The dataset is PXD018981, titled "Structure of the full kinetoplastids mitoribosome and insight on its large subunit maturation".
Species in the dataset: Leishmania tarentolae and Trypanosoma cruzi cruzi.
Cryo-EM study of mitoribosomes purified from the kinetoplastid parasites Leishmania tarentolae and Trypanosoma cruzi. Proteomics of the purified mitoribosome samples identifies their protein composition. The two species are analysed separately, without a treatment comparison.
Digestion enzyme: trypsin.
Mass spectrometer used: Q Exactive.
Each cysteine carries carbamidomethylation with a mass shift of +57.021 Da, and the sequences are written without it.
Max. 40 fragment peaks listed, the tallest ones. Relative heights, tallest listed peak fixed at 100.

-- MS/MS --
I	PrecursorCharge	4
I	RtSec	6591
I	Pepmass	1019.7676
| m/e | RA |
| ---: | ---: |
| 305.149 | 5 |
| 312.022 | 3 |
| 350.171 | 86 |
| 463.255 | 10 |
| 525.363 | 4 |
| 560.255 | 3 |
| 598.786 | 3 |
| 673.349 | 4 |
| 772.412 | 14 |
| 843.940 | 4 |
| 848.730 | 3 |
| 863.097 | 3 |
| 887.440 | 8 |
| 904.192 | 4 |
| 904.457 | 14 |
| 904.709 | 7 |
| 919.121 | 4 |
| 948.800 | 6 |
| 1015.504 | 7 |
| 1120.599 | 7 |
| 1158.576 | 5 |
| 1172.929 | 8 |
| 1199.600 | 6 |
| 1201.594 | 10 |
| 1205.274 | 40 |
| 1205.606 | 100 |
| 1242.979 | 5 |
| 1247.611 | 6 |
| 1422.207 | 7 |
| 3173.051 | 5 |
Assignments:
- 350.171: b3+
- 463.255: b4+
- 560.255: y4+
- 673.349: y5+
- 772.412: y6+
- 887.440: y7+
- 1015.504: y8+
- 1172.929: b33+++
- 1201.594: y10+
- 1205.274: y33+++
- 1205.606: y33+++ isotope
- 1242.979: y34+++
- 1247.611: y22++
Candidate: SYVLPPVVGKQPTTDTRRPGVYSSSSDSVQDVLCQPR
Confidence in the match: very likely
Next best: none
Mods: only the fixed ones
Molecular formula: C175H283N51O59S
Calculated monoisotopic mass: 4075.0433 Da
Mass error: -0.5 ppm
Intensity explained: 77%
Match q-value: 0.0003
Source protein: Uncharacterized protein (C3747_26g241, A0A2V2X530)
Location: 53-89
Observed mass: 4075.041 Da
Residues the ladder does not order: S1-V3, P5-D15, T16-D27, S28-V29, C34-R37